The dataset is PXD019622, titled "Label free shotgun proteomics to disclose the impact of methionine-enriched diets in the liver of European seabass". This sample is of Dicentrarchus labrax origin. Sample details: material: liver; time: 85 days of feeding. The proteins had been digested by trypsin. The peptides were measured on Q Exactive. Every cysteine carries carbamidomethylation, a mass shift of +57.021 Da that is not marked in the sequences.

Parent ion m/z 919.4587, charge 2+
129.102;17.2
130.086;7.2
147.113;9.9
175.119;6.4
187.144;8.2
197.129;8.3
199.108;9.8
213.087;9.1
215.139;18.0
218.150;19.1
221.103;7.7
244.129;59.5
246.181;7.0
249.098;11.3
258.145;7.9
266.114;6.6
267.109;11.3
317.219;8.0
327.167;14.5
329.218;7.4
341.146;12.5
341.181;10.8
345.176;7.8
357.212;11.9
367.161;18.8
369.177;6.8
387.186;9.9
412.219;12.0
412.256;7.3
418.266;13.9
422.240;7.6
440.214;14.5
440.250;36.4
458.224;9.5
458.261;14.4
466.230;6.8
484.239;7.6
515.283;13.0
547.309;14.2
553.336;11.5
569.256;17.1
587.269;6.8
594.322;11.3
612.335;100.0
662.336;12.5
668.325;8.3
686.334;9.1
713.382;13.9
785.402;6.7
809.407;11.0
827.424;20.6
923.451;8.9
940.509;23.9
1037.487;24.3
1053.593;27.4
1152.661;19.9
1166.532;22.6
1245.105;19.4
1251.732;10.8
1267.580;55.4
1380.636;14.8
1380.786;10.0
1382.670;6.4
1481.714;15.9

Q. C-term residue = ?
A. Lysine, symbol K.

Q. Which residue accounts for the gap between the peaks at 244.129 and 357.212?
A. The gap amounts to 113.083; the matching residue is leucine or isoleucine (L/I) at residue mass 113.084.

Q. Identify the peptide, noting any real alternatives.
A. SGVLTLTENNFDETVAK - confident

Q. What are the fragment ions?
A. 129.102 -> y1-H2O | 130.086 -> y1-NH3 | 147.113 -> y1 | 218.150 -> y2 | 244.129 -> b3 | 317.219 -> y3 | 329.218 -> a4 | 357.212 -> b4 | 418.266 -> y4 | 440.250 -> b5-H2O | 458.261 -> b5 | 547.309 -> y5 | 553.336 -> b6-H2O | 662.336 -> y6 | 809.407 -> y7 | 923.451 -> y8 | 1037.487 -> y9 | 1166.532 -> y10 | 1267.580 -> y11 | 1481.714 -> y13
Probable second peptide in the scan: EATGVEVVLINTPPGDVK, 2+, precursor 919.50. Ions: 246.181 -> y2 | 458.224 -> b5 | 515.283 -> y5 | 587.269 -> b6 | 612.335 -> y6 | 686.334 -> b7 | 713.382 -> y7 | 785.402 -> b8 | 827.424 -> y8 | 940.509 -> y9 | 1053.593 -> y10 | 1152.661 -> y11 | 1251.732 -> y12